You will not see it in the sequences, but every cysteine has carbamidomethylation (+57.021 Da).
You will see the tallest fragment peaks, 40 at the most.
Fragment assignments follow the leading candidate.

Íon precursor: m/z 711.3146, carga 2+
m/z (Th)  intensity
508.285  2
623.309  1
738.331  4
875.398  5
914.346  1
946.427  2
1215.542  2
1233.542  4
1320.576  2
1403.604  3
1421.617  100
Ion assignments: 508.285 y4, 623.309 y5, 738.331 y6, 875.398 y7, 946.427 y8, 1233.542 y11, 1320.576 y12, 914.346 b9, 1215.542 y11-H2O, 1421.617 p
Possible peptides:
- TSTDAAHDDFVSR [secure]
Formula: C58H88N18O24; Calculated mass: 1420.6219 Da; Error: -5.1 ppm; Intensity explained: 97%; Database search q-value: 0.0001; Protein match: CN hydrolase domain-containing protein (PDIGIT_LOCUS9534, A0A9W4UI82); Position in protein: 353-365; Peptide ends: one end was not made by the enzyme; Order not fixed by the main ion series: T3-A5, F10-R13

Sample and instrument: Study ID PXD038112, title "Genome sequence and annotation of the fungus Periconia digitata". The sample was obtained from Periconia digitata. Sample conditions: strain: Y3 (CNCM I-4278); material: mycelium. Digestion protease: trypsin. Mass spectrometer used: timsTOF Pro.